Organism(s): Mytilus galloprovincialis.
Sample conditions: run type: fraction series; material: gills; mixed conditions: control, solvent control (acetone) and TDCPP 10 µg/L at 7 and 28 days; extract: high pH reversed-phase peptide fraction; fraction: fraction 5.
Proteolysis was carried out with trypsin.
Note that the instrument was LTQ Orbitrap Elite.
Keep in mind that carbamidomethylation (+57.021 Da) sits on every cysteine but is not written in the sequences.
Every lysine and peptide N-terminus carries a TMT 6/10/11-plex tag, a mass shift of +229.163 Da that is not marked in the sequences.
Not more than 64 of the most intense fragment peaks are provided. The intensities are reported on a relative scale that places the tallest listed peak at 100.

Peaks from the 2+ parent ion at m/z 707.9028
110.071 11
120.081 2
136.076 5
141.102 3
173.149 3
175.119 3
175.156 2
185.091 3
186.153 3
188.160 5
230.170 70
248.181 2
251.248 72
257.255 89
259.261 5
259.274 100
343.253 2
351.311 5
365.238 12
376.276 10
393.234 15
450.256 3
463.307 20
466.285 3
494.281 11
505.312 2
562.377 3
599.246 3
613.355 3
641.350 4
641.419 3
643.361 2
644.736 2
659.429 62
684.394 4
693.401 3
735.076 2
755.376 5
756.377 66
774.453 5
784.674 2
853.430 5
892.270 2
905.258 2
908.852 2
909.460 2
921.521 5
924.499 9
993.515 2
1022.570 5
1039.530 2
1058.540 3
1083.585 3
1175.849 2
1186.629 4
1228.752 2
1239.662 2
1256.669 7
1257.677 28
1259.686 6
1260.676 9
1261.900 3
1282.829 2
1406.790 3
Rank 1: YTFDPVSK
Confidence in the match: very strong, 99%
Calculated monoisotopic mass: 1413.7910 Da | Matched intensity: 42% | Bonds covered: 7 of 7 | Protein: AP-3 complex subunit mu (MGAL_10B070620, A0A8B6H9N7) | Organism: Mytilus galloprovincialis | Neutral mass: 1413.791 Da | Residues the ladder does not order: none
Annotation: 120.081 (imm(F)), 136.076 (imm(Y)), 230.170 (intact tag), 365.238 (a1), 376.276 (y1), 393.234 (b1), 463.307 (y2), 466.285 (a2), 494.281 (b2), 562.377 (y3), 613.355 (a3), 641.350 (b3), 641.419 (y4-H2O), 659.429 (y4), 756.377 (b4), 774.453 (y5), 853.430 (b5), 921.521 (y6), 1022.570 (y7), 1039.530 (b7)